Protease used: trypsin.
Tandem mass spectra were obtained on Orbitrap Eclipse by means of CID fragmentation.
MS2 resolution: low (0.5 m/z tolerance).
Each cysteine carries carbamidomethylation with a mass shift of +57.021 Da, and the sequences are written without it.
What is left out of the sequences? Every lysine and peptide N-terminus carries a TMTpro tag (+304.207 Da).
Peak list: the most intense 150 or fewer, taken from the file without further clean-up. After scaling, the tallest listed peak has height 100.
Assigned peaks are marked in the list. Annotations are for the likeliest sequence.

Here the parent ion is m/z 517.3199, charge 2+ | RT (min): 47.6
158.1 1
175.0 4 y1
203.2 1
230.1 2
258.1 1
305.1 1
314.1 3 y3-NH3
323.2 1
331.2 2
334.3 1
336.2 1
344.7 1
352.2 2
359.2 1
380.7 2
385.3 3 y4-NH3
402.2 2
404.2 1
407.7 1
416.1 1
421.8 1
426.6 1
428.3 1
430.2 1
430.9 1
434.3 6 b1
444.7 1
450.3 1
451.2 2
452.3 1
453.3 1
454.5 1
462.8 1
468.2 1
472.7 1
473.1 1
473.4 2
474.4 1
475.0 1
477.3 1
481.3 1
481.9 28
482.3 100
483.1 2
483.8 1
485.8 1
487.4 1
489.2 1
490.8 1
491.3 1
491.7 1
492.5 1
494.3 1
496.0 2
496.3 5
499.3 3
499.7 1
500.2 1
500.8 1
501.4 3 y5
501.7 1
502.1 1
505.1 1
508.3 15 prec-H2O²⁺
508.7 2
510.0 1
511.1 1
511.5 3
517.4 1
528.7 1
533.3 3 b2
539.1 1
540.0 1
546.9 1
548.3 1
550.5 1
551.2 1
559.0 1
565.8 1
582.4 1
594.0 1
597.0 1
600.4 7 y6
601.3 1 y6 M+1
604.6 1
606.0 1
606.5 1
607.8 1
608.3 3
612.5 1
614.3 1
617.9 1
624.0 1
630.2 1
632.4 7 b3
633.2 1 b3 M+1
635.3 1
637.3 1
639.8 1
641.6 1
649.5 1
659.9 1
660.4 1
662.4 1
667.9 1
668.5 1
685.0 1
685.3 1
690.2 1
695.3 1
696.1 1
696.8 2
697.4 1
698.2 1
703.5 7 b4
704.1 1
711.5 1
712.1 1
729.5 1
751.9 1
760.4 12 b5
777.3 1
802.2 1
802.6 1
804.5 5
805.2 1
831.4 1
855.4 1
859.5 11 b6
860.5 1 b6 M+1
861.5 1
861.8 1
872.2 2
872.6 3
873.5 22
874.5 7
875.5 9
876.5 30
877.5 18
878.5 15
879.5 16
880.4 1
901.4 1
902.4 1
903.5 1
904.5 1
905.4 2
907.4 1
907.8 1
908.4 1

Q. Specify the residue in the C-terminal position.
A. Arginine, R.

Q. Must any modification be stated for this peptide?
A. No, nothing to report.

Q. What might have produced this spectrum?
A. EVVAGVR, confident

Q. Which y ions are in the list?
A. y1, y5 and y6.

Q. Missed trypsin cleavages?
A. Zero.